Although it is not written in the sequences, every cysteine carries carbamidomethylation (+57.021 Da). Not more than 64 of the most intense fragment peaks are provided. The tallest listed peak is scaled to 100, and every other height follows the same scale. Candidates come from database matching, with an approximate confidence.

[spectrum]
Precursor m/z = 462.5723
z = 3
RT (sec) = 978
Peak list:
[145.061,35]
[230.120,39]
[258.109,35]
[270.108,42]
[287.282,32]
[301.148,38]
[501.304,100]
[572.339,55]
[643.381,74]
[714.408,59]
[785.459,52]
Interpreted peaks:
501.304  y4
643.381  y6
714.408  y7
572.339  y5
785.459  y8
145.061  b2
258.109  internal-AGE
Proposed peptide: GSQAAGEAAAAPEKK - strong
Modified residues: none | Elemental formula: C57H96N18O22 | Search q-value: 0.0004 | Protein match: Uncharacterized protein (BV898_06842, A0A1W0WVI5) | Position in protein: 991-1005 | Observed mass: 1384.695 Da

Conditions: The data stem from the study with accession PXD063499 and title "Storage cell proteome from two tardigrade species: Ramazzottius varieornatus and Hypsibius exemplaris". Species listed for the study: Ramazzottius varieornatus and Hypsibius exemplaris. Proteolytic enzyme: trypsin. Note that the data were acquired on Orbitrap Exploris 480 with HCD fragmentation.